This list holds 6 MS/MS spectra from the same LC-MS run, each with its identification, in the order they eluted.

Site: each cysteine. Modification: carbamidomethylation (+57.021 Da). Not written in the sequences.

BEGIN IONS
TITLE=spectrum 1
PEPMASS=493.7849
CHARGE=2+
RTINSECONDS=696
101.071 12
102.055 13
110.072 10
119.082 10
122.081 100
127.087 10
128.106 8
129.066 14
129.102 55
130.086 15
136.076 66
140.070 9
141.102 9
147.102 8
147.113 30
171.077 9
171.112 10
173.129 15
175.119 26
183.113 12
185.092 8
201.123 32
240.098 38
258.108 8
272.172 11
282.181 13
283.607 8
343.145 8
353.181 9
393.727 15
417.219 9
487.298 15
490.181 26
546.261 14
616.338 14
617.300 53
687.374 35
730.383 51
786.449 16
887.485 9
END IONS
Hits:
- VTVAESKPR [firm, 99%]
Precursor error: -0.4 ppm
Organism: Oryza sativa
Fragment ions: imm E at 102.055 | a2 at 173.129 | y1 at 175.119 | b2-H2O at 183.113 | b2 at 201.123 | y2 at 272.172 | b3-H2O at 282.181 | y7^2+ at 393.727 | y4 at 487.298 | y5 at 616.338 | y6 at 687.374 | y7 at 786.449 | y8 at 887.485

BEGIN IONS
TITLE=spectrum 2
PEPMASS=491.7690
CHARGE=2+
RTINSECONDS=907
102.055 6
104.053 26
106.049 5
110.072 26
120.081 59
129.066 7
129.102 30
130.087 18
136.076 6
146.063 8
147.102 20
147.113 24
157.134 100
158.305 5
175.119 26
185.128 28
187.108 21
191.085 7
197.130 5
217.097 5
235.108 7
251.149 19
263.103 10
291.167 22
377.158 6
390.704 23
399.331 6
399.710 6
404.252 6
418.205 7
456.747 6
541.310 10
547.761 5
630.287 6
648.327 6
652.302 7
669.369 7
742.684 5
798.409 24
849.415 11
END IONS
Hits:
- ALEQHLSGK [firm, 99%]
Precursor error: -0.9 ppm
Fragment ions: imm E at 102.055 | imm H at 110.072 | y1-H2O at 129.102 | y1-NH3 at 130.087 | y1 at 147.113 | a2 at 157.134 | b2 at 185.128 | y2-NH3 at 187.108 | internal-HL at 251.149 | y3 at 291.167 | y7-H2O^2+ at 390.704 | y7^2+ at 399.710 | y4 at 404.252 | y5 at 541.310 | y6 at 669.369 | y7 at 798.409

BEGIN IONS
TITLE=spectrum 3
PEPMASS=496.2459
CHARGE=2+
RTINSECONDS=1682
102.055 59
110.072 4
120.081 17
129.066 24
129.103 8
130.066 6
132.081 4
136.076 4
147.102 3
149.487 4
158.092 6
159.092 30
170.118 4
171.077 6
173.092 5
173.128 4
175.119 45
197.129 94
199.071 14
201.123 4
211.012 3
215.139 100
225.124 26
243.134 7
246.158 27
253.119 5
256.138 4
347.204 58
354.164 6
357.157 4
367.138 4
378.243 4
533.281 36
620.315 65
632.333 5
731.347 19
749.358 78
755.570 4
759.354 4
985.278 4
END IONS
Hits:
- EIESWTAR [firm, 99%]
Precursor error: +0.2 ppm
Fragment ions: a1 at 102.055 | y1-NH3 at 158.092 | imm W at 159.092 | internal-TA at 173.092 | y1 at 175.119 | a2 at 215.139 | b2-H2O at 225.124 | b2 at 243.134 | y2 at 246.158 | y3 at 347.204 | b3-H2O at 354.164 | y4 at 533.281 | y5 at 620.315 | y6-H2O at 731.347 | y6 at 749.358

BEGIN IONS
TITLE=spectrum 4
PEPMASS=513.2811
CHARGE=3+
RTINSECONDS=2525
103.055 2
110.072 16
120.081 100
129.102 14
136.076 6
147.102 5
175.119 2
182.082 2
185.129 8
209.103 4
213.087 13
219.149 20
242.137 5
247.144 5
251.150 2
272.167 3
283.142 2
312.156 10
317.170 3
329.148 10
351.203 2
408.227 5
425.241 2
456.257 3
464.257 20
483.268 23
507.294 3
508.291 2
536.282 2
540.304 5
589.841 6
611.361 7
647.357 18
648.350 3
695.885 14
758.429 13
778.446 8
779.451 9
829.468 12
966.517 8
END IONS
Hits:
- FPDVIHAFKPNPR [firm, 99%]
Precursor error: +0.9 ppm
Organism: Oryza sativa
Fragment ions: imm H at 110.072 | imm F at 120.081 | y1 at 175.119 | internal-HA at 209.103 | internal-PD at 213.087 | y4^2+ at 242.137 | internal-IH at 251.150 | y2 at 272.167 | internal-PDV at 312.156 | internal-PDVI at 425.241 | y12^3+ at 464.257 | y4 at 483.268 | y9^2+ at 540.304 | y10^2+ at 589.841 | y5 at 611.361 | y11^2+ at 647.357 | y12^2+ at 695.885 | y6 at 758.429 | y7 at 829.468 | y8 at 966.517
Likely also present: FVTAVVGFGK/2 at m/z 512.80, with b2 at 247.144 | y3 at 351.203 | y4 at 408.227 | y5 at 507.294 | y8 at 778.446

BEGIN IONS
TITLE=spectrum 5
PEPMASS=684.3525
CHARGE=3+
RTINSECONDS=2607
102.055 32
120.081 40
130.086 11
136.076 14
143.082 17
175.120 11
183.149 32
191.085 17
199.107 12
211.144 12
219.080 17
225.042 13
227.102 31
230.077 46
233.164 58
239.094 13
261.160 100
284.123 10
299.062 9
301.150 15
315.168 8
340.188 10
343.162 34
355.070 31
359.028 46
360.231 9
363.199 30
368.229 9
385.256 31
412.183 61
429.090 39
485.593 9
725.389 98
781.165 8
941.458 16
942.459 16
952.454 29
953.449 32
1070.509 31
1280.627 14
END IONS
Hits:
- IFVPEGQPLESEPNEPLR [good, 90%]
Precursor error: -0.7 ppm
Fragment ions: imm E at 102.055 | imm F at 120.081 | y1 at 175.120 | internal-PL-CO at 183.149 | internal-PE-CO at 199.107 | internal-PL at 211.144 | internal-PE at 227.102 | a2 at 233.164 | b2 at 261.160 | internal-PEG at 284.123 | internal-PLE at 340.188 | b3 at 360.231 | y6^2+ at 363.199 | y3-NH3 at 368.229 | y3 at 385.256 | internal-PEGQ at 412.183 | y6 at 725.389 | y8 at 941.458 | y8 iso1 at 942.459 | y9 at 1070.509 | y11 at 1280.627

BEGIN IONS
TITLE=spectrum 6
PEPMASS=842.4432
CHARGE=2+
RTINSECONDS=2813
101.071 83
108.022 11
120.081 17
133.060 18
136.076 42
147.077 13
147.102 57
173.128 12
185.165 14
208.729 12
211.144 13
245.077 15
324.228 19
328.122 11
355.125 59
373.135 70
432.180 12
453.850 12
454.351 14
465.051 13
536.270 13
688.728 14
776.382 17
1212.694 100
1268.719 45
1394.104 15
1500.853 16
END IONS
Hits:
- EDQVPLIIIQDGESK [good, 90%]
Precursor error: -0.5 ppm
Fragment ions: imm Q at 101.071 | b2 at 245.077 | internal-PLI at 324.228 | b3-H2O at 355.125 | b3 at 373.135 | y7 at 776.382 | y11 at 1212.694

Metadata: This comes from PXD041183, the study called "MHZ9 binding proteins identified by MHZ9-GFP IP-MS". The origin of the sample is Oryza sativa. Sample details: material: etiolated seedlings; treatment: ethylene; dose: 10 μL/L; time: 8 h ethylene, 2-day-old seedlings; extract: GFP-Trap immunoprecipitation. enzyme=trypsin. Note that the instrument was Q Exactive.